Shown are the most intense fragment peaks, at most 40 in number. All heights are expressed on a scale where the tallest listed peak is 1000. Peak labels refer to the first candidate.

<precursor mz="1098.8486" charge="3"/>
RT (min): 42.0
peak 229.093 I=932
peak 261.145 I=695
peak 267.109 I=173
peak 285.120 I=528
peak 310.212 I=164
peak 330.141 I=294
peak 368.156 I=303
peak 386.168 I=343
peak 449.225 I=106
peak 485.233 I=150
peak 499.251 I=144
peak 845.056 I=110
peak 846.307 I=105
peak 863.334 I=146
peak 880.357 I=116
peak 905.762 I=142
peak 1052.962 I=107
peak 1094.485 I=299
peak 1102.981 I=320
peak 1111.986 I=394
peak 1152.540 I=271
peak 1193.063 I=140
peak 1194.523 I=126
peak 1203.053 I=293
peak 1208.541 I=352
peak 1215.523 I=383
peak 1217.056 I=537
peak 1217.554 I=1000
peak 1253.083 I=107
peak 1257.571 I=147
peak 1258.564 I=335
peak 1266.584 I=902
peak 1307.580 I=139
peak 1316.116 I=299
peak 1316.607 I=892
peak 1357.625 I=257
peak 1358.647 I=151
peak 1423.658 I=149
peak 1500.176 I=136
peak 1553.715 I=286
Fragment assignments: 261.15 [y2+ +IE], 449.23 [y4+ +ST], 229.09 [b2+ +NN], 330.14 [b3+ +T], 880.36 [b8+], 1215.52 [b11+ +PTH], 1553.72 [b14+ +PQI], 1111.99 [b20++], 1217.06 [b22++ +PI], 1266.58 [b23++ +V], 1316.12 [b24++ +V], 1423.66 [b26++ +TN], 863.33 [b8-NH3+], 1102.98 [b20-H2O++], 1208.54 [b22-NH3++], 1257.57 [b23-H2O++], 1357.63 [b25-H2O++], 310.21 [internal-PIV], 1217.55 [b22++ 13C], 1316.61 [b24++ 13C]
Leading candidate: NNTGGSWYPTHPQISNHDDTPIVVTNSTIE, 90%
PTMs: none
Precursor mass error: +0.4 ppm
Bond coverage: 11 of 29
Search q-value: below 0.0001
From protein: Lipoprotein (MXAN_2793, Q1D8L3)
Residues: 350-379
Taxon: Myxococcus xanthus
Precursor neutral mass: 3293.524 Da

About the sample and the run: The origin of the sample is Myxococcus xanthus DK 1622. Recorded for this sample: strain: DK1622 derivative. The proteins underwent trypsin digestion. What were the spectra measured on? Q Exactive.